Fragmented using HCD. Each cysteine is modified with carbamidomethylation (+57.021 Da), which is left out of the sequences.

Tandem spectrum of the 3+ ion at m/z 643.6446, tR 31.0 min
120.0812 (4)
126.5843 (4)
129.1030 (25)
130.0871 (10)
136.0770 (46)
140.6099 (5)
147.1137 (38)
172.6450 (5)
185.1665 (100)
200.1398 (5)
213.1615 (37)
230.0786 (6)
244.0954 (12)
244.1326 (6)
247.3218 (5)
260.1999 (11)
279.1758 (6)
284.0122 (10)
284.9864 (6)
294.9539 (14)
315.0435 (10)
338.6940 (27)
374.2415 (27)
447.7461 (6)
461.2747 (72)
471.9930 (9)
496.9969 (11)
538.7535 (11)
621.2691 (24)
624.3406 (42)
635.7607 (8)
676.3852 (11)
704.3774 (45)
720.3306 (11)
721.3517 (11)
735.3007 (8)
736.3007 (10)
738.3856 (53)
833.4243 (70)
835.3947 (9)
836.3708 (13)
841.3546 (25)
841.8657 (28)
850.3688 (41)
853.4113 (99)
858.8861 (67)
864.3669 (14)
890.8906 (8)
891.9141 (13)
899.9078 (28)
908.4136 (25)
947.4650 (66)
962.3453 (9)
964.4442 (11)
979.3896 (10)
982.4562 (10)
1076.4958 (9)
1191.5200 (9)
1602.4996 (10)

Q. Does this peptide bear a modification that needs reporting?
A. None.

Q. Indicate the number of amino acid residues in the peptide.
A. 17 amino acid residues.

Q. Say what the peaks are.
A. y1 +K = 147.1137 | y2 +I = 260.1999 | y3 +N = 374.2415 | y4 +S = 461.2747 | y5 +Y = 624.3406 | y6 +N = 738.3856 | y7 +D = 853.4113 | y8 +E = 982.4562 | b7 = 704.3774 | b8 +E = 833.4243 | b9 +N = 947.4650 | b10 +E = 1076.4958 | b10 2+ = 538.7535 | b11 +D = 1191.5200 | b16 2+ = 891.9141 | y1-H2O = 129.1030 | y1-NH3 = 130.0871 | y6-NH3 = 721.3517 | y7-H2O = 835.3947 | y7-NH3 = 836.3708 | y8-H2O = 964.4442 | internal-DN = 230.0786 | internal-EN = 244.0954 | immonium Y = 136.0770

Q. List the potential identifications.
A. RAAGKGYENEDNYSNIK
Estimated probability: 0.99